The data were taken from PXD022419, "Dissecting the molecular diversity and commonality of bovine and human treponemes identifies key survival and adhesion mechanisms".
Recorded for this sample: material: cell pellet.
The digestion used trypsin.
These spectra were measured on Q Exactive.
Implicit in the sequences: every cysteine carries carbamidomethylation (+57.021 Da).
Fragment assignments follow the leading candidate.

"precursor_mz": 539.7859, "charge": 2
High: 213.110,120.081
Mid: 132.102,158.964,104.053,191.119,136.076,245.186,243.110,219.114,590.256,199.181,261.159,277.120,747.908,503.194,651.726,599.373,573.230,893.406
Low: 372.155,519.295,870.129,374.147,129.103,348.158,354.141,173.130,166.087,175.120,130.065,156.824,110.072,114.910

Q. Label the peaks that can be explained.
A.
mz,ion
132.10,y1 +L
245.19,y2 +L
219.11,b2 +AF
348.16,b3 +E
590.26,b5 +NQ
573.23,b5-NH3
191.12,a2
243.11,int NQ
277.12,int FE
354.14,int ENQ-H2O
372.16,int ENQ
374.15,int NQM
503.19,int ENQM
104.05,imm. M
120.08,imm. F

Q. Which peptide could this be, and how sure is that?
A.
- AFENQMLLL: 99%